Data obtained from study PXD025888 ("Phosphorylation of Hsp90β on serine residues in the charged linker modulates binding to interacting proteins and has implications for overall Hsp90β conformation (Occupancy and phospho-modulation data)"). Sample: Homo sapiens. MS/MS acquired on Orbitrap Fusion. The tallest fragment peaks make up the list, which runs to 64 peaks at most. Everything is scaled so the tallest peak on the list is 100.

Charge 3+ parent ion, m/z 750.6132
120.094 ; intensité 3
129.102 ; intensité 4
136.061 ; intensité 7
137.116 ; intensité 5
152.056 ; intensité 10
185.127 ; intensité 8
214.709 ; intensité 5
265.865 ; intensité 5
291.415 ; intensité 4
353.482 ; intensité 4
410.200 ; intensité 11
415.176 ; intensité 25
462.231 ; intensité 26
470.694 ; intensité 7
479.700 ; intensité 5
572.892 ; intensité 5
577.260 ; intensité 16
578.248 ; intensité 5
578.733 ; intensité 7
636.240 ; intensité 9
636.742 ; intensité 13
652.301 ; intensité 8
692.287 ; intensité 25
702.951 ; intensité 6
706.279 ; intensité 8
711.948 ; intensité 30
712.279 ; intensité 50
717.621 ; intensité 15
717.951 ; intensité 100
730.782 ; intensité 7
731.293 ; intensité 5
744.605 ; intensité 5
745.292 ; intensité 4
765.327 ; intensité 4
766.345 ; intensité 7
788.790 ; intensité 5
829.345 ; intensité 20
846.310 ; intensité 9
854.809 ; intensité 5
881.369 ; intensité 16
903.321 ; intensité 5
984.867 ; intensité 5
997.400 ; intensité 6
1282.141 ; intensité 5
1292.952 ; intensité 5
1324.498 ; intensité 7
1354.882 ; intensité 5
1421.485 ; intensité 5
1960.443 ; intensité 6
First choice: R[Label:13C(6)15N(4)]QDNQNDDS[Phospho]EEHDDGGYR[Label:13C(6)15N(4)]
Certainty: 99%
Lower-ranked matches: -
Modifications: a heavy SILAC label on R1, phosphorylation on S9 and a heavy SILAC label on R18
Explained intensity: 58%
Bonds covered: 10 of 17
From protein: tRNA:m(4)X modification enzyme TRM13 homolog (TRMT13, Q9NUP7)
Neutral mass: 2248.818 Da
Assignments: {"185.127": "y1", "462.231": "y4", "577.260": "y5", "692.287": "y6", "829.345": "y7", "415.176": "y7++", "479.700": "y8++", "410.200": "b3", "652.301": "b5", "766.345": "b6", "881.369": "b7", "1421.485": "b11", "470.694": "y8-H2O++", "578.733": "y10-H3PO4++", "636.240": "y11-H3PO4++", "730.782": "b12-H3PO4++", "717.951": "precursor-H3PO4+++", "744.605": "precursor-H2O+++", "636.742": "y11-H3PO4++ 13C", "731.293": "b12-H3PO4++ 13C"}